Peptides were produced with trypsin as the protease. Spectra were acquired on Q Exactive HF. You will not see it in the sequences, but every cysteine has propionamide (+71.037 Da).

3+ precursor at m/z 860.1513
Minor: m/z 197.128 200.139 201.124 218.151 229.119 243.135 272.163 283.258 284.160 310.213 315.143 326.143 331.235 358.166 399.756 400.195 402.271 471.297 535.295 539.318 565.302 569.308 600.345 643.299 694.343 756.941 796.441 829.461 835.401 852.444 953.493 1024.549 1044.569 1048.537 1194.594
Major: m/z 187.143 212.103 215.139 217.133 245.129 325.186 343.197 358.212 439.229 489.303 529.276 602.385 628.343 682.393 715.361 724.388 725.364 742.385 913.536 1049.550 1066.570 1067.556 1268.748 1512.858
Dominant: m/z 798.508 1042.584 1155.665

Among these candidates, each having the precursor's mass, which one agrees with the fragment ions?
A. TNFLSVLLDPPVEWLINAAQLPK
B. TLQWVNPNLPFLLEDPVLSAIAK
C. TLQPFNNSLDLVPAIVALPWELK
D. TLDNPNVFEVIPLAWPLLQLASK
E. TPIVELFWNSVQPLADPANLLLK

B

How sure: secure
Peak assignments:
218.151: y2
331.235: y3
402.271: y4
489.303: y5
602.385: y6
798.508: y8
399.756: y8++
913.536: y9
1042.584: y10
1155.665: y11
1268.748: y12
1512.858: y14
756.941: y14++
215.139: b2
343.197: b3
529.276: b4
628.343: b5
742.385: b6
953.493: b8
1066.570: b9
200.139: y2-H2O
201.124: y2-NH3
471.297: y5-H2O
197.128: b2-H2O
325.186: b3-H2O
724.388: b6-H2O
725.364: b6-NH3
1049.550: b9-NH3
187.143: a2
212.103: internal NP
217.133: internal PF-CO
243.135: internal LE
245.129: internal PF
272.163: internal LSA
310.213: internal PVL
315.143: internal QW
358.212: internal LPF
400.195: internal WVN
439.229: internal NPNL
569.308: internal PNLPF
682.393: internal PNLPFL